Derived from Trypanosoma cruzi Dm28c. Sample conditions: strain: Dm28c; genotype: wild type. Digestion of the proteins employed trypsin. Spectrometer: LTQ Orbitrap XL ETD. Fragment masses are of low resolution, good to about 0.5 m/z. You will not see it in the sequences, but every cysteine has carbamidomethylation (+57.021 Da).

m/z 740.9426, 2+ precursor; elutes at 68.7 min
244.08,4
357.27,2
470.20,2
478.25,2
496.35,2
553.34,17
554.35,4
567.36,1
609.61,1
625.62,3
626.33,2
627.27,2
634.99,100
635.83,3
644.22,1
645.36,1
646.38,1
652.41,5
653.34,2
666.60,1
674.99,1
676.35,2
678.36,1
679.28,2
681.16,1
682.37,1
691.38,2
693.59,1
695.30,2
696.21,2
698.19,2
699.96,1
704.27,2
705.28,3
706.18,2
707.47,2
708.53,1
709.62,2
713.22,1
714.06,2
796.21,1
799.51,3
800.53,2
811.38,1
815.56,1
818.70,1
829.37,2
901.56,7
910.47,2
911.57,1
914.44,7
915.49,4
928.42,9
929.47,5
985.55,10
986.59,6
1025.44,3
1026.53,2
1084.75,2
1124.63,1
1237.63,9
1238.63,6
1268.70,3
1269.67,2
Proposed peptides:
1. VLPSVADFVPVIPK | 0.99
Mods: none | Calculated mass: 1479.8701 Da | Mass error: +0.4 ppm | Cleavages seen: 9 of 13 | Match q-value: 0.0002 | Protein: RRM domain-containing protein (TCDM_00381, V5DU29) | Organism: Trypanosoma cruzi
Fragment matches:
244.08: y2+
553.34: y5+
652.41: y6+
799.51: y7+
914.44: y8+
985.55: y9+
1268.70: y12+
634.99: y12++
691.38: y13++
496.35: b5+
928.42: b9+
1025.44: b10+
1237.63: b12+
554.35: y5+ iso1
653.34: y6+ iso1
800.53: y7+ iso1
915.49: y8+ iso1
929.47: b9+ iso1
986.59: y9+ iso1
1026.53: b10+ iso1
1238.63: b12+ iso1
1269.67: y12+ iso1